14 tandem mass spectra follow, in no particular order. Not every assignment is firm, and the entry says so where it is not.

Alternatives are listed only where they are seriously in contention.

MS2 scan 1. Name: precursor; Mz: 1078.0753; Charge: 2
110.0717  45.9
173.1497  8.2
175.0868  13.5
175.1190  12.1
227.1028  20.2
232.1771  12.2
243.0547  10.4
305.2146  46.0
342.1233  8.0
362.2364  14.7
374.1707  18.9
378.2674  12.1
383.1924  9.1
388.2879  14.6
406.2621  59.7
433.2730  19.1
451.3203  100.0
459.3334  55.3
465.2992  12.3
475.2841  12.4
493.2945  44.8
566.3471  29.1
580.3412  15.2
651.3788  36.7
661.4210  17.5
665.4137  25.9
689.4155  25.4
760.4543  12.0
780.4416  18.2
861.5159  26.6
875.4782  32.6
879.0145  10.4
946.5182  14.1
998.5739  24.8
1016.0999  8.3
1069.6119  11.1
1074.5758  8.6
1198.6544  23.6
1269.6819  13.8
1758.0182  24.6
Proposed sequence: (tmtpro)-TSPVADAAGW(ox)VDVDK(tmtpro)
Assignment confidence: 0.75
Lower-ranked matches: none in contention
Ions assigned: 305.2146 -> intact tag, 378.2674 -> a1+, 383.1924 -> int(PVAD), 406.2621 -> b1+, 451.3203 -> y1+, 465.2992 -> a2+, 475.2841 -> b2-H2O+, 493.2945 -> b2+, 566.3471 -> y2+, 661.4210 -> a4+, 665.4137 -> y3+, 689.4155 -> b4+, 760.4543 -> b5+, 780.4416 -> y4+, 875.4782 -> b6+, 946.5182 -> b7+, 1074.5758 -> b9+

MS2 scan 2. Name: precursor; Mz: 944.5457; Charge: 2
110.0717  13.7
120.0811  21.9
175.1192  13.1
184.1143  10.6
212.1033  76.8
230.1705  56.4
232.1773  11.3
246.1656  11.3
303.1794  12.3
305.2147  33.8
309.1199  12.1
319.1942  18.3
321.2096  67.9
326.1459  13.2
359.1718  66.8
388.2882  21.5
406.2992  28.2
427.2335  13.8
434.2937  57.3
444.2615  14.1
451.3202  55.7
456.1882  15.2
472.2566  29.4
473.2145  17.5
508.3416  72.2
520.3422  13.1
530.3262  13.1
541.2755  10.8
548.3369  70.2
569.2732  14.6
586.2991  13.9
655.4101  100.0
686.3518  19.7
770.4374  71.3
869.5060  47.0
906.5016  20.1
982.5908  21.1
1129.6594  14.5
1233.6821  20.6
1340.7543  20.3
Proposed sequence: unassigned

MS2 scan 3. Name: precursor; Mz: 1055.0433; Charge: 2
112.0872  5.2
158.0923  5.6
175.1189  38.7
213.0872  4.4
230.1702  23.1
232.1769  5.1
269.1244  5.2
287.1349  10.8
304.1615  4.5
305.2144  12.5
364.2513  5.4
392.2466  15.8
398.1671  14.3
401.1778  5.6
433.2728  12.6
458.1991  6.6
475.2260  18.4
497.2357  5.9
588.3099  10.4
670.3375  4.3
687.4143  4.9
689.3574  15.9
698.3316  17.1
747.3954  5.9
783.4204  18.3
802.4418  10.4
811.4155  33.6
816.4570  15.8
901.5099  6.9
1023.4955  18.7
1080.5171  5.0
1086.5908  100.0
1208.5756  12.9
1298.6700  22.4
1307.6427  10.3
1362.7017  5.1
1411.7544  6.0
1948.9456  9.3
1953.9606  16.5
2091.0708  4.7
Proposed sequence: (tmtpro)-QAQDQW(kyn)LDEQLSIAR
Assignment confidence: 0.35
Lower-ranked matches: none in contention
Ions assigned: 112.0872 -> immonium R-NH3, 158.0923 -> y1-NH3+, 175.1189 -> y1+, 305.2144 -> intact tag, 433.2728 -> b1+, 687.4143 -> y6+, 747.3954 -> b4+, 816.4570 -> y7+, 1362.7017 -> y11+

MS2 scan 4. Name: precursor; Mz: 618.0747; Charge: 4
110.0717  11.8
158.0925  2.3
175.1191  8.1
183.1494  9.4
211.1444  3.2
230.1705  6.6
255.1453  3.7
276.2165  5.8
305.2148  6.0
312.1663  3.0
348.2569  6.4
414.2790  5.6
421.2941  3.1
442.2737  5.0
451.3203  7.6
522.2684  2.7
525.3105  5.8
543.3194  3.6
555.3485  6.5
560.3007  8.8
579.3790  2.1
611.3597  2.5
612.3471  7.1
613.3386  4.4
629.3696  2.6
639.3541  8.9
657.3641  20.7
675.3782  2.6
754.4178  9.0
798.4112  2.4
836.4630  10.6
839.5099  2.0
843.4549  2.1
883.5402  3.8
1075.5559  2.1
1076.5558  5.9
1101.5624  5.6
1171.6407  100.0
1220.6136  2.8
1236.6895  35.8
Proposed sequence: (tmtpro)-HTNPIVEN(deam)GQTHPC(cam)QK(tmtpro)
Assignment confidence: 0.65
Lower-ranked matches: none in contention
Ions assigned: 110.0717 -> immonium H, 305.2148 -> intact tag, 414.2790 -> a1+, 442.2737 -> b1+, 451.3203 -> y1+, 525.3105 -> b2-H2O+, 543.3194 -> b2+, 579.3790 -> y2+, 629.3696 -> a3+, 639.3541 -> b3-H2O+, 657.3641 -> b3+, 754.4178 -> b4+, 836.4630 -> y4+

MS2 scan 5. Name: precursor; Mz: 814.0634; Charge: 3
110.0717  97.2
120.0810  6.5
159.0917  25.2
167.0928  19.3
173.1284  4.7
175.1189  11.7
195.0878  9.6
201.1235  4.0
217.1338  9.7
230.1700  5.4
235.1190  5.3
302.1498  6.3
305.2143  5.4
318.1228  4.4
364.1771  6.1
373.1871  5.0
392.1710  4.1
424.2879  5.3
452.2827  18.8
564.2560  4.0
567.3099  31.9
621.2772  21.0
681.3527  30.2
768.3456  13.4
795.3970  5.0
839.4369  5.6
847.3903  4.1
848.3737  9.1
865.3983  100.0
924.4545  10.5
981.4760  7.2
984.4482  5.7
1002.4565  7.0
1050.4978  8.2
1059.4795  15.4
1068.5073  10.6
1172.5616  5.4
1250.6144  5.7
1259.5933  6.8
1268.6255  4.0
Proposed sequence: (tmtpro)-FN(deam)NWGGSLSLGHPFGATGC(cam)R
Assignment confidence: 0.98
Lower-ranked matches: none in contention
Ions assigned: 110.0717 -> immonium H, 120.0810 -> immonium F, 159.0917 -> immonium W, 167.0928 -> int(GH-CO), 173.1284 -> int(SL-CO), 175.1189 -> y1+, 195.0878 -> int(GH), 201.1235 -> int(SL), 235.1190 -> int(HP), 302.1498 -> int(PFG), 305.2143 -> intact tag, 318.1228 -> y2-NH3+, 373.1871 -> int(PFGA), 392.1710 -> y3+, 424.2879 -> a1+, 452.2827 -> b1+, 564.2560 -> y5+, 567.3099 -> b2+, 621.2772 -> y6+, 681.3527 -> b3+, 768.3456 -> y7+, 847.3903 -> y8-H2O+, 848.3737 -> y8-NH3+, 865.3983 -> y8+, 924.4545 -> b5+, 981.4760 -> b6+, 984.4482 -> y9-H2O+, 1002.4565 -> y9+, 1050.4978 -> b7-H2O+, 1059.4795 -> y10+, 1068.5073 -> b7+, 1172.5616 -> y11+, 1250.6144 -> b9-H2O+, 1259.5933 -> y12+, 1268.6255 -> b9+

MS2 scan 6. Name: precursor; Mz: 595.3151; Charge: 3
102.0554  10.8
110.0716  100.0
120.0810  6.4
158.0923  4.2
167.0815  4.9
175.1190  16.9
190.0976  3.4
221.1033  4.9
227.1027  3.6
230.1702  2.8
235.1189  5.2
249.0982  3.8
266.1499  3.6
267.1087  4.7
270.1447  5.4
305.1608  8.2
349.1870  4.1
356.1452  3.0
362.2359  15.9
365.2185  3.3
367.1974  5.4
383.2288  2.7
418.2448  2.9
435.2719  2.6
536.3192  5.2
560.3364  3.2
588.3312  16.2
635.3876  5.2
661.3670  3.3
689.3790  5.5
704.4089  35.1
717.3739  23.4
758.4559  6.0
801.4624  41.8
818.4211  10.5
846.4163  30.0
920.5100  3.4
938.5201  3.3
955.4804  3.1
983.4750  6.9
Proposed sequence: (tmtpro)-GPEEEHPS(-h2o)VTLFR
Assignment confidence: 0.90
Lower-ranked matches: none in contention
Ions assigned: 102.0554 -> immonium E, 110.0716 -> immonium H, 120.0810 -> immonium F, 158.0923 -> y1-NH3+, 167.0815 -> int(PS(-h2o)), 175.1190 -> y1+, 227.1027 -> int(PE), 235.1189 -> int(HP), 249.0982 -> int(EH-H2O), 266.1499 -> int(PS(-h2o)V), 267.1087 -> int(EH), 270.1447 -> int(S(-h2o)VT), 305.1608 -> y2-NH3+, 356.1452 -> int(PEE), 362.2359 -> b1+, 367.1974 -> int(PS(-h2o)VT), 383.2288 -> int(S(-h2o)VTL), 418.2448 -> y3-NH3+, 435.2719 -> y3+, 536.3192 -> y4+, 560.3364 -> a3+, 588.3312 -> b3+, 635.3876 -> y5+, 689.3790 -> a4+, 704.4089 -> y6+, 717.3739 -> b4+, 801.4624 -> y7+, 818.4211 -> a5+, 846.4163 -> b5+, 920.5100 -> y8-H2O+, 938.5201 -> y8+, 955.4804 -> a6+, 983.4750 -> b6+

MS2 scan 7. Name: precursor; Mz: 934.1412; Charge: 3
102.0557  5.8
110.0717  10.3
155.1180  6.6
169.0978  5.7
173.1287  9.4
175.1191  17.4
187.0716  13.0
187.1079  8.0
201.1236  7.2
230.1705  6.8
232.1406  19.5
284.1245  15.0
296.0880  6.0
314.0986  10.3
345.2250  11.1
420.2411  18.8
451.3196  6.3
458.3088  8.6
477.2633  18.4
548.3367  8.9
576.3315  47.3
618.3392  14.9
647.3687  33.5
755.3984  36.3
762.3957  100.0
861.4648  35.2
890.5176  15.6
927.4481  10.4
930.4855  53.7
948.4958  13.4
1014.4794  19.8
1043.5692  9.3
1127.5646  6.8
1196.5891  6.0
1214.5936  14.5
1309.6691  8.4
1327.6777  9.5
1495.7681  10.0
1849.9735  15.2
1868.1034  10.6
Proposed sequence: no confident match

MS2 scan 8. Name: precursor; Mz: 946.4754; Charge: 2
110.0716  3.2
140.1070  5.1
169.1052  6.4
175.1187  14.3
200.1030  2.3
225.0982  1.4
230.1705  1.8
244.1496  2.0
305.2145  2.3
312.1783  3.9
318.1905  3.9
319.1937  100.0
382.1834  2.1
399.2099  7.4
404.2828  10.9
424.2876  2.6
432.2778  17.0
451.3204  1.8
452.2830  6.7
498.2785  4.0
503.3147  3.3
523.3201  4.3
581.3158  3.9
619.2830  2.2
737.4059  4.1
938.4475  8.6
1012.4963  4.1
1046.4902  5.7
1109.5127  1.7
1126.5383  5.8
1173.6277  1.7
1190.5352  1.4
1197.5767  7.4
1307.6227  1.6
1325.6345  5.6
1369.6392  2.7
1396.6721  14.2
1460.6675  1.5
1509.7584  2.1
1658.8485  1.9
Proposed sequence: (tmtpro)-FAPPEPPESW(diox)SGVR
Assignment confidence: 0.35
Lower-ranked matches: none in contention
Ions assigned: 175.1187 -> y1+, 305.2145 -> intact tag, 424.2876 -> a1+, 452.2830 -> b1+, 523.3201 -> b2+, 619.2830 -> y5-NH3+, 1046.4902 -> y9+, 1369.6392 -> y12+

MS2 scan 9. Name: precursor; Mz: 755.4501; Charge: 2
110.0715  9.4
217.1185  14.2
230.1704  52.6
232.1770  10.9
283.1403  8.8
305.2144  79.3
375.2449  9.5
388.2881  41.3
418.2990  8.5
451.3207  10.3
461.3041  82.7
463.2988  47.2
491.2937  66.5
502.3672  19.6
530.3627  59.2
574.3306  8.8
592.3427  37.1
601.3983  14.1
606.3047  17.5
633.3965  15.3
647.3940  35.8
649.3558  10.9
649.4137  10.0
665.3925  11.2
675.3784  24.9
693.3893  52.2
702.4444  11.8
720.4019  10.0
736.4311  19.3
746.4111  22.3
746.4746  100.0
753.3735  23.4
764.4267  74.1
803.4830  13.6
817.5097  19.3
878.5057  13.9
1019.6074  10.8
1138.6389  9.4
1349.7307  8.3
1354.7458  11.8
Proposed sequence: (tmtpro)-WTTAPK(tmtpro)PT
Assignment confidence: 0.99
Lower-ranked matches: none in contention
Ions assigned: 217.1185 -> y2+, 305.2144 -> intact tag, 463.2988 -> a1+, 491.2937 -> b1+, 502.3672 -> int(PK(tmtpro)-CO), 530.3627 -> int(PK(tmtpro)), 574.3306 -> b2-H2O+, 592.3427 -> b2+, 601.3983 -> int(APK(tmtpro)), 647.3940 -> b6++, 665.3925 -> a3+, 675.3784 -> b3-H2O+, 693.3893 -> b3+, 702.4444 -> int(TAPK(tmtpro)), 736.4311 -> a4+, 746.4111 -> b4-H2O+, 746.4746 -> y4+, 764.4267 -> b4+, 817.5097 -> y5+, 1019.6074 -> y7+

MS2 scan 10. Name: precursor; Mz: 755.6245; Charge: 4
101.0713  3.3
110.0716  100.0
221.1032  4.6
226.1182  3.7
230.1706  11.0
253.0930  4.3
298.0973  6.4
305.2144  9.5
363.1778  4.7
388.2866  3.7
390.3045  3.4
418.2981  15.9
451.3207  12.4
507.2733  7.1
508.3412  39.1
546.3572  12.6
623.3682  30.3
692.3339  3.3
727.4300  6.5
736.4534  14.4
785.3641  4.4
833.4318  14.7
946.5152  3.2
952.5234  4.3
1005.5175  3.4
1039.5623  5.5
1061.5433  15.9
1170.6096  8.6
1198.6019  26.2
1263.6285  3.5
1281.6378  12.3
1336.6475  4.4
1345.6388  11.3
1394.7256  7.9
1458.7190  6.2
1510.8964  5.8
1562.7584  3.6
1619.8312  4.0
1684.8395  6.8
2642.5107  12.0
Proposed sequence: (tmtpro)-LQN(deam)GDLDHM(ox)IPQHC(cam)SSELDGK(tmtpro)
Assignment confidence: 0.90
Lower-ranked matches: none in contention
Ions assigned: 101.0713 -> immonium Q, 110.0716 -> immonium H, 226.1182 -> int(PQ), 253.0930 -> int(DH), 298.0973 -> int(HC(cam)), 305.2144 -> intact tag, 363.1778 -> int(PQH), 390.3045 -> a1+, 418.2981 -> b1+, 451.3207 -> y1+, 508.3412 -> y2+, 546.3572 -> b2+, 623.3682 -> y3+, 736.4534 -> y4+, 833.4318 -> b5+, 946.5152 -> b6+, 952.5234 -> y6+, 1039.5623 -> y7+, 1061.5433 -> b7+, 1170.6096 -> a8+, 1198.6019 -> b8+, 1281.6378 -> b9-CH4SO+, 1336.6475 -> y9+, 1345.6388 -> b9+, 1394.7256 -> b10-CH4SO+, 1458.7190 -> b10+, 1619.8312 -> b12-CH4SO+

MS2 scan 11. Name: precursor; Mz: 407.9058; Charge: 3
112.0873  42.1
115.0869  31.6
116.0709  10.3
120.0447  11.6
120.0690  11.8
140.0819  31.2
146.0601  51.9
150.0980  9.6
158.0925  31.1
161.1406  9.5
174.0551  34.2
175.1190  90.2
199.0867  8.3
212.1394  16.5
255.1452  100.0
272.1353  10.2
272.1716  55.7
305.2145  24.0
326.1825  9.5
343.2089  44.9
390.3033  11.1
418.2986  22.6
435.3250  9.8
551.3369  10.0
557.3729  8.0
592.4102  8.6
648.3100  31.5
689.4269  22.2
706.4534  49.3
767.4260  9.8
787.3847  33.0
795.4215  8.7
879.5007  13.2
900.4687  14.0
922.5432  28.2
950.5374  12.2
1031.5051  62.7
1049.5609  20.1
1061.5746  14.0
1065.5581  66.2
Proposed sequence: (tmtpro)-LRDW(kyn)APR
Assignment confidence: 0.90
Lower-ranked matches: none in contention
Ions assigned: 112.0873 -> immonium R-NH3, 158.0925 -> y1-NH3+, 175.1190 -> y1+, 255.1452 -> y2-NH3+, 272.1353 -> int(RD), 272.1716 -> y2+, 305.2145 -> intact tag, 326.1825 -> y3-NH3+, 343.2089 -> y3+, 390.3033 -> a1+, 418.2986 -> b1+, 557.3729 -> b2-NH3+, 648.3100 -> y5+, 689.4269 -> b3+, 787.3847 -> y6-NH3+, 879.5007 -> b4+, 922.5432 -> a5+, 950.5374 -> b5+

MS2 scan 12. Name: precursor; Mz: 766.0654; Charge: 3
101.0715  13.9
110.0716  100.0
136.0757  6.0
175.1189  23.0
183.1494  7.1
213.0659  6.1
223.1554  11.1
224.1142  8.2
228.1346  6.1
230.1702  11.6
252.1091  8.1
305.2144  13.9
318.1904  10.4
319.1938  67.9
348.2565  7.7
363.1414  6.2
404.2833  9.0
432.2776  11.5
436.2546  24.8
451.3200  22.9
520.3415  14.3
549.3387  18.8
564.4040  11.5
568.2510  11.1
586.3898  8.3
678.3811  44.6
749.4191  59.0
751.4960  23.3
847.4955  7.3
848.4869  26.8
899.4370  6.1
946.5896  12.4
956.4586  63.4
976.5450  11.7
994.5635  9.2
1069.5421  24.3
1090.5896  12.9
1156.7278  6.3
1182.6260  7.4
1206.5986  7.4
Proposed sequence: (tmtpro)-MIEAVQNHIGSLNW(kyn)GYR
Assignment confidence: 0.85
Lower-ranked matches: none in contention
Ions assigned: 101.0715 -> immonium Q, 110.0716 -> immonium H, 136.0757 -> immonium Y, 175.1189 -> y1+, 224.1142 -> int(NH-CO), 228.1346 -> int(VQ), 252.1091 -> int(NH), 305.2144 -> intact tag, 436.2546 -> b1+, 549.3387 -> b2+, 568.2510 -> y4-NH3+, 678.3811 -> b3+, 749.4191 -> b4+, 848.4869 -> b5+, 899.4370 -> y7+, 956.4586 -> y8+, 976.5450 -> b6+, 1069.5421 -> y9+, 1090.5896 -> b7+, 1206.5986 -> y10+

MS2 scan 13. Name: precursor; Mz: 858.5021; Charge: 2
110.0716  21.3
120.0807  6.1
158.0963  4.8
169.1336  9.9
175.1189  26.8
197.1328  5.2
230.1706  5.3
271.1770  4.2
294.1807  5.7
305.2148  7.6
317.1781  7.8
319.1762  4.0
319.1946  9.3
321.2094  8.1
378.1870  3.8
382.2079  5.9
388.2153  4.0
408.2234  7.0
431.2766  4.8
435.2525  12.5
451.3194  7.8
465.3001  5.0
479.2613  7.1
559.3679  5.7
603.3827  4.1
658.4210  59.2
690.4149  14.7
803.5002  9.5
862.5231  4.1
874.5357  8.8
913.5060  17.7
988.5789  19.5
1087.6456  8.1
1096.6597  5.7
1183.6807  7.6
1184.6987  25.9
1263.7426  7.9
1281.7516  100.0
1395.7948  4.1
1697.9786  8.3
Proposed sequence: unassigned

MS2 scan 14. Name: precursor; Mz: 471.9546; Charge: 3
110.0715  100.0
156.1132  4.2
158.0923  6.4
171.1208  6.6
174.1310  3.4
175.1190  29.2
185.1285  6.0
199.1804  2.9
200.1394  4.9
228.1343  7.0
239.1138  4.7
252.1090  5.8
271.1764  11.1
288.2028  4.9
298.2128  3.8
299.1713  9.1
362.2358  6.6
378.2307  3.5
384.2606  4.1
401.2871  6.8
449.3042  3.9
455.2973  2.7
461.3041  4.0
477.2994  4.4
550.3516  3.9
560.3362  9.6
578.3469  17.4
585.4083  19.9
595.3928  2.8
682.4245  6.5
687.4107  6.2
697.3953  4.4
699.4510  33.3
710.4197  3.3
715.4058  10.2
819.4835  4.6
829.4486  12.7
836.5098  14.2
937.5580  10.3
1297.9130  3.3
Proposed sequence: unknown

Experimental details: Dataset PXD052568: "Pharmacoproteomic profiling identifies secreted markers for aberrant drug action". The sample was taken from Homo sapiens. The digestion used trypsin.